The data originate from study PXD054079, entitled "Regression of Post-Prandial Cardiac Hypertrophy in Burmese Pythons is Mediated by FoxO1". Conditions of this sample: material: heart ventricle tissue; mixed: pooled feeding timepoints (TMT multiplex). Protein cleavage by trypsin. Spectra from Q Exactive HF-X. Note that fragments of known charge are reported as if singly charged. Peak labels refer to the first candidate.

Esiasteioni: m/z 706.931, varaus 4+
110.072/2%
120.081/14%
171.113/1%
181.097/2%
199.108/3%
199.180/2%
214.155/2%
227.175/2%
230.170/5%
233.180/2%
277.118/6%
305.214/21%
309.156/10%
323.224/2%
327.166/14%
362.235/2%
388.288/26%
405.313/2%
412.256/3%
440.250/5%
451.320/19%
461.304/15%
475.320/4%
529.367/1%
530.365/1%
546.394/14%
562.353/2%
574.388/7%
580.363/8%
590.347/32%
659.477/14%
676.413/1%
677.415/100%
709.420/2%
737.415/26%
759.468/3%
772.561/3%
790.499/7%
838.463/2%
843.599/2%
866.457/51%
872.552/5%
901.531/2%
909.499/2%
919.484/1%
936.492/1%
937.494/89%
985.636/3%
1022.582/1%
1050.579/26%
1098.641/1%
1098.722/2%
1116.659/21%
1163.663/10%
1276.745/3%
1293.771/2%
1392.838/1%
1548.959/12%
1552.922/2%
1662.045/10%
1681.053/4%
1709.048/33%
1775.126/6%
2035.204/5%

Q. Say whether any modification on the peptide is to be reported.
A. Yes, it bears a TMTpro tag on the N-terminus, a TMTpro tag on K10 and a TMTpro tag on K17.

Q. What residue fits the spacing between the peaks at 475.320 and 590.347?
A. The observed gap, 115.027, agrees with the residue mass of aspartate (D), 115.027.

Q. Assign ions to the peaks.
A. 451.32 (y1 +K(tmtpro)), 580.36 (y2 +E), 677.42 (y3 +P), 790.50 (y4 +I), 1116.66 (y7 +PTQ), 1548.96 (y8 +K(tmtpro)), 1662.05 (y9 +L), 1775.13 (y10 +L), 362.24 (b1 +(tmtpro)-G), 475.32 (b2 +L), 590.35 (b3 +D), 737.42 (b4 +F), 866.46 (b5 +E), 937.49 (b6 +A), 1050.58 (b7 +I), 1163.66 (b8 +L), 1276.75 (b9 +L), 1709.05 (b10 +K(tmtpro)), 2035.20 (b13 +PTQ), 901.53 (y5-NH3), 1098.64 (y7-H2O), 919.48 (b6-H2O), 562.35 (a3), 709.42 (a4), 838.46 (a5), 909.50 (a6), 1022.58 (a7), 1681.05 (a10), 171.11 (internal PT-CO), 181.10 (internal PT-H2O), 199.11 (internal PT), 199.18 (internal IL-CO), 227.18 (internal IL), 277.12 (internal FE), 309.16 (internal PTQ-H2O), 327.17 (internal PTQ), 440.25 (internal PTQI), 530.37 (internal K(tmtpro)P), 546.39 (internal LK(tmtpro)), 659.48 (internal LLK(tmtpro)), 759.47 (internal K(tmtpro)PTQ), 772.56 (internal ILLK(tmtpro)), 120.08 (imm. F), 305.21 (intact tag)

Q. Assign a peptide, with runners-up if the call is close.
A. (tmtpro)-GLDFEAILLK(tmtpro)PTQIPEK(tmtpro)
Estimated confidence: secure, 99%
Alternative assignments: none close

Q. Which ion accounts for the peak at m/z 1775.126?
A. Assignment for m/z 1775.126: y10, i.e. the last 10 residues (LLKPTQIPEK), charge 1+.